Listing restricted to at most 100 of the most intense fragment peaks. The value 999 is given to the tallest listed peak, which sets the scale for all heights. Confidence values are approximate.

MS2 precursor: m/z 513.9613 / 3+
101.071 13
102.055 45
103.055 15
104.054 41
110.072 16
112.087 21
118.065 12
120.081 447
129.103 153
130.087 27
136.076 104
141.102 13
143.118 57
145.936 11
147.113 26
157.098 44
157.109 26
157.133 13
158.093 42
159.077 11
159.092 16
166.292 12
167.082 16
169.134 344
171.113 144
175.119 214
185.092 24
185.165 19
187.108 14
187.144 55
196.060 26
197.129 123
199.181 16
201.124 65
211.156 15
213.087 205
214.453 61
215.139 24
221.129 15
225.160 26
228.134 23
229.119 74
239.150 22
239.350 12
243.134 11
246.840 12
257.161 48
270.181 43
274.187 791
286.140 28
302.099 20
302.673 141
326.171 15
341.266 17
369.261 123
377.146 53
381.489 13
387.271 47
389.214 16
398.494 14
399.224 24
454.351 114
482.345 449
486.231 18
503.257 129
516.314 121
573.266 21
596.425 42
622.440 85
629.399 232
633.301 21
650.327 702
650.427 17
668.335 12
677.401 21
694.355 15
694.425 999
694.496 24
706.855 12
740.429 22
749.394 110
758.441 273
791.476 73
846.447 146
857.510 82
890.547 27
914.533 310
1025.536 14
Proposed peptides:
- RVILPDPVFNDVR (0.99)
PTMs: none; Precursor mass error: +3.3 ppm; Share of listed intensity explained: 65%; Precursor neutral mass: 1538.862 Da
Identified fragments:
mz,ion
175.119,y1
274.187,y2
389.214,y3
503.257,y4
650.327,y5
749.394,y6
846.447,y7
369.261,b3
482.345,b4
694.425,b6
791.476,b7
890.547,b8
157.109,y1-H2O
158.093,y1-NH3
257.161,y2-NH3
486.231,y4-NH3
633.301,y5-NH3
239.150,b2-NH3
120.081,b2-NH3++
677.401,b6-NH3
341.266,a3
454.351,a4
169.134,internal-PV-CO
185.092,internal-PD-CO
197.129,internal-PV
213.087,internal-PD
326.171,internal-LPD
377.146,internal-FND
573.266,internal-PVFND
112.087,imm R-NH3

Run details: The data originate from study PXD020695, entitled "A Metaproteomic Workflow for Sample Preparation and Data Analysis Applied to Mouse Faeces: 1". For digestion, trypsin was used. The measurements used Q Exactive HF as the mass spectrometer and HCD for fragmentation.